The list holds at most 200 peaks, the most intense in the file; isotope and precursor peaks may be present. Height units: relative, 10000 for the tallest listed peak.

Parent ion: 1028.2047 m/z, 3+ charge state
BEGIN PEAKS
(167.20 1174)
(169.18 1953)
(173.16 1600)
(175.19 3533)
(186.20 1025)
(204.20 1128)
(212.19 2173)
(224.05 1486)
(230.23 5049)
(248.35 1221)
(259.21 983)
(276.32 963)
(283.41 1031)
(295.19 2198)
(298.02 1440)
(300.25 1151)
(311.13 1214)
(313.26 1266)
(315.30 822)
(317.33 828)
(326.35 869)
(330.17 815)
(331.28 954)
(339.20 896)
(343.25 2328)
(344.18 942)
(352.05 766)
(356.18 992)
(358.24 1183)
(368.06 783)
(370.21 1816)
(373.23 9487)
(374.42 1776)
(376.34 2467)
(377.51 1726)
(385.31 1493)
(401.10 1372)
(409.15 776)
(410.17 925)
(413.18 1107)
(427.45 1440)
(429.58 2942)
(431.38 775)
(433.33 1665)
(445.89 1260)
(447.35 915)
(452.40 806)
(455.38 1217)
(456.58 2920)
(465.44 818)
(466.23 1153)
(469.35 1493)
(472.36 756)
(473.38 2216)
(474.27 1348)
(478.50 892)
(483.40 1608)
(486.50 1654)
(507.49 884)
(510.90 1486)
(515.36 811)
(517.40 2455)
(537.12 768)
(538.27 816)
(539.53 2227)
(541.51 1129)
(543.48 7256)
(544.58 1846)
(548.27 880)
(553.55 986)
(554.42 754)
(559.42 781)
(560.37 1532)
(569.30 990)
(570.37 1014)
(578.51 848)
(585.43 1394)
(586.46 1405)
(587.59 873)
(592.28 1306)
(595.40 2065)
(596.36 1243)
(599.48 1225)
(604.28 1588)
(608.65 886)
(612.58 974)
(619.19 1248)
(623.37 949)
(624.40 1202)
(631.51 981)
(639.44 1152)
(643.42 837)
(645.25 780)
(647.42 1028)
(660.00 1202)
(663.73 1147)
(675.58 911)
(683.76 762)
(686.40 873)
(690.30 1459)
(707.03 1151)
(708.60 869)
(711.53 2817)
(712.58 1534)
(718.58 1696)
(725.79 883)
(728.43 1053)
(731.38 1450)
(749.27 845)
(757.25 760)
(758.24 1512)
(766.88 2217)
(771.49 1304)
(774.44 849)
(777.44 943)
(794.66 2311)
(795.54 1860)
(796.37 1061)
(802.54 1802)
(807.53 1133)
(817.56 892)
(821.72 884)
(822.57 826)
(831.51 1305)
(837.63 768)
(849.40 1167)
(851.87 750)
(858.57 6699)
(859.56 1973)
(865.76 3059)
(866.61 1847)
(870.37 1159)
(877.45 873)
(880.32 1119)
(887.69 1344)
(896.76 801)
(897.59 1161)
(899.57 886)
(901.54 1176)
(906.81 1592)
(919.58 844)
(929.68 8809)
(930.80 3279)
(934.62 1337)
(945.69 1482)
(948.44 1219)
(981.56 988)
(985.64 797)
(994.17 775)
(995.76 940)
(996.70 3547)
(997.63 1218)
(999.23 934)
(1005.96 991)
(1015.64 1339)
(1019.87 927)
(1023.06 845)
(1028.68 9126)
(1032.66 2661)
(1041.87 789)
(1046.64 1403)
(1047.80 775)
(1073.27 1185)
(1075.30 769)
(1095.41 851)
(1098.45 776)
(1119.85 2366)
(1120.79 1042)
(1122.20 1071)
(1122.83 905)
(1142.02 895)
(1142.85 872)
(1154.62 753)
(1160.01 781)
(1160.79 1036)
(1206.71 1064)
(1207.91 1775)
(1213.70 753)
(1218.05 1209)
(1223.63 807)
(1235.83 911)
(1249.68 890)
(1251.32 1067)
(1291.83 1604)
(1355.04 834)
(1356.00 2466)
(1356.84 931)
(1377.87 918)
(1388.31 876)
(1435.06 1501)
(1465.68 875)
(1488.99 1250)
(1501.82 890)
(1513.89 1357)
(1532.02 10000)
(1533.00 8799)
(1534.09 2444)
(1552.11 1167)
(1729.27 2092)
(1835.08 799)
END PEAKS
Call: [+229.1629]-LISPAM[+15.9949]APGSAGGPVPGGNSSSSSSVVIPTR (prob. 0.99)
Mods: a TMT 6/10/11-plex tag on the N-terminus and oxidation on M6
Theoretical neutral mass: 3081.5968 Da
Error: -1.5 ppm
Matched intensity: 28%
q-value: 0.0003
Protein: TBC1 domain family member 5 (TBC1D5, Q92609)
Position in protein: 468-498
Precursor neutral mass: 3081.592 Da
Identified fragments:
mz,ion
175.19,y(1) +R
276.32,y(2) +T
373.23,y(3) +P
486.50,y(4) +I
585.43,y(5) +V
771.49,y(7) +SV
945.69,y(9) +SS
1032.66,y(10) +S
1119.85,y(11) +S
1206.71,y(12) +S
1377.87,y(14) +GN
1532.02,y(16) +PG
343.25,b(1) +[+229.1629]-L
543.48,b(3) +IS
711.53,b(5) +PA
929.68,b(7) +M[+15.9949]A
1249.68,b(26)++
858.57,y(8) or b(6)
1356.00,b(28)++ or b(13)
374.42,y(3) M+1
544.58,b(3) M+1
712.58,b(5) M+1
930.80,b(7) M+1
1120.79,y(11) M+1
1533.00,y(16) M+1

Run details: Organism(s): Homo sapiens. Proteins were subjected to digestion with trypsin. Fragmentation by HCD; spectra measured on Orbitrap Fusion. Fragments were measured at unit resolution, so match them within 0.5 m/z.